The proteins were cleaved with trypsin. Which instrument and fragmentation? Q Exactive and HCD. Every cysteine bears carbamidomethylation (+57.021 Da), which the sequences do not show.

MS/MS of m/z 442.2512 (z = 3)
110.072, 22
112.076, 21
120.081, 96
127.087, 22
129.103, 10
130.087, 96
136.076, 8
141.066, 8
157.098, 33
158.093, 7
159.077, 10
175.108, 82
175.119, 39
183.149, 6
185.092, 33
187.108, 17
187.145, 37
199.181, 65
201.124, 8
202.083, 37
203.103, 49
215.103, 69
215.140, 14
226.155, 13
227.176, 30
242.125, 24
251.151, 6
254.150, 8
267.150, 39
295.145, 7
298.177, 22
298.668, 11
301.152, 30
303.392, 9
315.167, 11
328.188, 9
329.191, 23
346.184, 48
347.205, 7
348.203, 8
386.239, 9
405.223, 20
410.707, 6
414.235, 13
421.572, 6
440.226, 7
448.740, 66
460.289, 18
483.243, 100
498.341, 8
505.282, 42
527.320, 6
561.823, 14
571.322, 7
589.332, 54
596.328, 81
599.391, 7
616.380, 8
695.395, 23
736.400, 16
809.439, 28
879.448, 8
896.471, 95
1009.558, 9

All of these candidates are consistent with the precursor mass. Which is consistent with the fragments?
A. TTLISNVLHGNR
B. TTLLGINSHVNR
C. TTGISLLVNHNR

Candidate A. b and y ions that find a matching peak: 16 for A, 7 for B and 3 for C.

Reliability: confident
Fragment matches: 483.243 -> y4, 896.471 -> y8, 175.108 -> a2, 596.328 -> y5, 448.740 -> y8^2, 199.181 -> int. LI-28, 203.103 -> b2, 346.184 -> y3, 505.282 -> y9^2, 175.119 -> y1, 202.083 -> int. SN, 187.145 -> int. TL-28, 185.092 -> b2-18, 227.176 -> int. LI, 301.152 -> int. SNV, 809.439 -> y7, 242.125 -> y4^2, 695.395 -> y6, 298.177 -> b3-18, 110.072 -> imm H, 405.223 -> y7^2, 215.140 -> int. TL, 561.823 -> y10^2, 414.235 -> int. ISNV, 298.668 -> y5^2, 315.167 -> int. ISN, 1009.558 -> y9, 348.203 -> y6^2, 879.448 -> y8-17, 201.124 -> int. IS, 440.226 -> y8-17^2, 158.093 -> y1-17, 251.151 -> int. LH